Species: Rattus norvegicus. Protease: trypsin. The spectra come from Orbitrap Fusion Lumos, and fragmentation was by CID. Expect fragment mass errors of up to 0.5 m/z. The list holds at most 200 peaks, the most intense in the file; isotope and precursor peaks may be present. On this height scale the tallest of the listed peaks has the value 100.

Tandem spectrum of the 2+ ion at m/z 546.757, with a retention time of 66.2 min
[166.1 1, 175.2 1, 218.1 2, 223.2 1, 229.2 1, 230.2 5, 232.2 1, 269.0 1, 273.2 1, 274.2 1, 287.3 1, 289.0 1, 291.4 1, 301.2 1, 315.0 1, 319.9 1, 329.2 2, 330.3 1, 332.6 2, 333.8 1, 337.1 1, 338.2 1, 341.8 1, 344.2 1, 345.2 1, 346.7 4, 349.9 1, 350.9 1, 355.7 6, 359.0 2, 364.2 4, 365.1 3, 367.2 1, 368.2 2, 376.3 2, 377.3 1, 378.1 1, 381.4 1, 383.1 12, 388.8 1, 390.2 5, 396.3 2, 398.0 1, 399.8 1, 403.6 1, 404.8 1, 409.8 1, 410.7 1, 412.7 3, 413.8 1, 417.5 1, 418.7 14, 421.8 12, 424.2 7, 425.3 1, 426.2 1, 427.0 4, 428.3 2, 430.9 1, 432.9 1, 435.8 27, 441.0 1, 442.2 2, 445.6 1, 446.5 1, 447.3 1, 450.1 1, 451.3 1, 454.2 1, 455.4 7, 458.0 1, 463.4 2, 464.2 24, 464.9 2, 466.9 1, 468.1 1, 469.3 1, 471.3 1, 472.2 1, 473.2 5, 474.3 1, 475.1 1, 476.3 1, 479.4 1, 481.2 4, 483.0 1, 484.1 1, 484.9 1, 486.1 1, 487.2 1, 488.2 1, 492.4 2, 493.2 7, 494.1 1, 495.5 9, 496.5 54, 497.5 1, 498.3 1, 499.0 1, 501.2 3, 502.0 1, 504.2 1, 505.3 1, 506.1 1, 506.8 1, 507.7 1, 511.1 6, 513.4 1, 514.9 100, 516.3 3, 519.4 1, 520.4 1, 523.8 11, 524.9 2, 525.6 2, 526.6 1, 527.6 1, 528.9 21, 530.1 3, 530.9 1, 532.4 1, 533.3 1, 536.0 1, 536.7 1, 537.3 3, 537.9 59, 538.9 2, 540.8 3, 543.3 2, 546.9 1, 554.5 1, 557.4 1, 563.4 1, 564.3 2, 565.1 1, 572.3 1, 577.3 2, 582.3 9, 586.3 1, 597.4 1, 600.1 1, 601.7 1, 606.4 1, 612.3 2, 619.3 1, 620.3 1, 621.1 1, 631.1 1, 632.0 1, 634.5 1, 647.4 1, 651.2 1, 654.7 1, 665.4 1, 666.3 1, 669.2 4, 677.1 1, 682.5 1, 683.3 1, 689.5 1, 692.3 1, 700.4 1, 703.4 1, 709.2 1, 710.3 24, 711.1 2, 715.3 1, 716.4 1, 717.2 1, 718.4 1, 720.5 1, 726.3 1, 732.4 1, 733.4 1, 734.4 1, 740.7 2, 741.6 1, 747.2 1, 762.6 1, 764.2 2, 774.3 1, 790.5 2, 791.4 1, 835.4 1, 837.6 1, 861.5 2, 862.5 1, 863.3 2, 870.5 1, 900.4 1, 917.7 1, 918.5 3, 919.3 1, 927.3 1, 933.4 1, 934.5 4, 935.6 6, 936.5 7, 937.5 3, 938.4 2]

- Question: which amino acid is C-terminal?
  Phenylalanine (F).

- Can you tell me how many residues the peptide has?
  8 residues.

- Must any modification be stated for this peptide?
  Yes, it has a TMT 6/10/11-plex tag on the N-terminus and carbamidomethylation on C6.

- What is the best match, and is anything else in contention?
  [+229.1629]-GHGTQC[+57.0215]GF (confidence 99%)

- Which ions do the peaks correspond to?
  383.1 → y_3
396.3 → a_2
424.2 → b_2
425.3 → b_2 M+1
435.8 → b_6²⁺
464.2 → b_7²⁺ or b_3-NH3
481.2 → b_3
511.1 → y_4
537.9 → parent-H2O²⁺
564.3 → b_4-H2O
565.1 → b_4-H2O M+1
582.3 → b_4
669.2 → y_6
710.3 → b_5
711.1 → b_5 M+1

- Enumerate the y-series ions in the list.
  y3, y4 and y6.

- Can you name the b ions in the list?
  b2, b3, b4, b5 and b6.